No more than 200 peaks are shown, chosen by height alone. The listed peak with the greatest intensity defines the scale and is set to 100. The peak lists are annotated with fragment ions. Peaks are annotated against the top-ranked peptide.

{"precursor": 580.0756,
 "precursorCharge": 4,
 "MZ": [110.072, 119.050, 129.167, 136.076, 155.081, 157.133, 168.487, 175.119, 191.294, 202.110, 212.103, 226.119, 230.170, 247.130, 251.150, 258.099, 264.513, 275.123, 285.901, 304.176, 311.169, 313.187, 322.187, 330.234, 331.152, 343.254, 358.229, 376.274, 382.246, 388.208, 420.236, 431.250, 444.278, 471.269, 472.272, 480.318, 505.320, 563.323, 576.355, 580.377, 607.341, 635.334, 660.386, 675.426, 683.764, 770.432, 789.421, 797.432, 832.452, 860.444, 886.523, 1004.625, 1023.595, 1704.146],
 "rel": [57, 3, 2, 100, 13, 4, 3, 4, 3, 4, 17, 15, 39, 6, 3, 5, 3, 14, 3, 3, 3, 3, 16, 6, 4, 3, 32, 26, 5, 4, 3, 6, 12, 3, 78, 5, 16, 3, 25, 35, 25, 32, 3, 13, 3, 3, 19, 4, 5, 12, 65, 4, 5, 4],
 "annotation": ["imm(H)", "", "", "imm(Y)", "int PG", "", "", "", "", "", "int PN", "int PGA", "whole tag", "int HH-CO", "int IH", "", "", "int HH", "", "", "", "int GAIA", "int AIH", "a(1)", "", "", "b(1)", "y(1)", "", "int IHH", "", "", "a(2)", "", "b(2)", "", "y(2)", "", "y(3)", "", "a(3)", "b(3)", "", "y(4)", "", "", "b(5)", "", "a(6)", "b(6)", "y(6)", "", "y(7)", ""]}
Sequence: (+229.16)-QNYPGAIAIHHPNVAEK(+229.16), 99%
Modified residues: a TMT 6/10/11-plex tag on the N-terminus and a TMT 6/10/11-plex tag on K17
Monoisotopic mass: 2316.2744 Da
Error: -0.5 ppm
Share of listed intensity explained: 84%
Bonds covered: 11 of 16
Source protein: Protease 1 (P15636)

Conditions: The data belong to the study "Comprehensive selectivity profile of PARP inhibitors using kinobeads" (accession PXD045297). The sample was taken from Homo sapiens. Recorded for this sample: material: lysate mix of HEK293, K-562, HepG2 cells and placenta; method: kinobeads pull-down, TMT labelled. Proteins were cut into peptides with trypsin.